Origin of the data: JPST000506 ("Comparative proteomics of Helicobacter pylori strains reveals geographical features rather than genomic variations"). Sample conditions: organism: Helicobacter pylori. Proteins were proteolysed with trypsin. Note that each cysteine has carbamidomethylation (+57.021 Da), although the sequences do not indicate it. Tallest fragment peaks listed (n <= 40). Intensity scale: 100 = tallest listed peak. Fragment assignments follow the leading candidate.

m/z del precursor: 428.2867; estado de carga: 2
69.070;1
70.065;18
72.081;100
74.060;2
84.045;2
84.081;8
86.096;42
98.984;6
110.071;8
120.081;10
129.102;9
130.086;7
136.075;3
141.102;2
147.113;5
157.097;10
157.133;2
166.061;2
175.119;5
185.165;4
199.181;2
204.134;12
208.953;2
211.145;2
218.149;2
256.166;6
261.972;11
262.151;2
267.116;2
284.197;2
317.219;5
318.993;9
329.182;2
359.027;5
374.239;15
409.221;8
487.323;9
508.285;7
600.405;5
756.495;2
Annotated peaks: immonium K-NH3 = 84.081 | immonium L/I = 86.096 | y1-H2O = 129.102 | y1-NH3 = 130.086 | y1 = 147.113 | a2 = 157.133 | y2 = 204.134 | b3 = 256.166 | int. IIG = 284.197 | y4 = 374.239 | y5 = 487.323 | y6 = 600.405
Call: ALAIIIGGK (prob. 0.50); alternatively ALAILIGGK (prob. 0.50)
The sequence fits with Ile and with Leu.
Precursor neutral mass: 854.559 Da